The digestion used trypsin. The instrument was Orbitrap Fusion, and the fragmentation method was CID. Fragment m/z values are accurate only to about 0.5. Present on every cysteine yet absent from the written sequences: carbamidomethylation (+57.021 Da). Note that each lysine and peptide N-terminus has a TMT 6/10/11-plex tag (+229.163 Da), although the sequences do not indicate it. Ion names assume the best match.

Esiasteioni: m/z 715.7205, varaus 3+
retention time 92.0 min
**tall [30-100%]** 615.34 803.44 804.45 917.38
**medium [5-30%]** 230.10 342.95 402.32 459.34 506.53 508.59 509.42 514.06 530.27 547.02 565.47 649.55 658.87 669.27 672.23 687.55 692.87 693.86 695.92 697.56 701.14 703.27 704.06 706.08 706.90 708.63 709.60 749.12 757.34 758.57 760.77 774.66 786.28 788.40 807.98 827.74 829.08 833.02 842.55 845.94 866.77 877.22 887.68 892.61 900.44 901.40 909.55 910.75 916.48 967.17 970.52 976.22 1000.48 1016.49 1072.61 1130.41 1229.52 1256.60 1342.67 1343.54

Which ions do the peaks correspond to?
803.44: y7
402.32: y7(2+)
916.48: y8 +I
565.47: y10(2+) +NV
788.40: b5
917.38: b6 +E
1016.49: b7 +V
1229.52: b9 +NV
1342.67: b10 +I
615.34: b9(2+) or y11(2+)
804.45: y7 13C
1343.54: b10 13C

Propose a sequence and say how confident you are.
SNLDEEVNVIPPHTPVR 0.99

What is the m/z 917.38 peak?
m/z 917.38 = b6; the first 6 residues (SNLDEE), charge 1+.

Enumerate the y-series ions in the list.
y7, y8 and y10.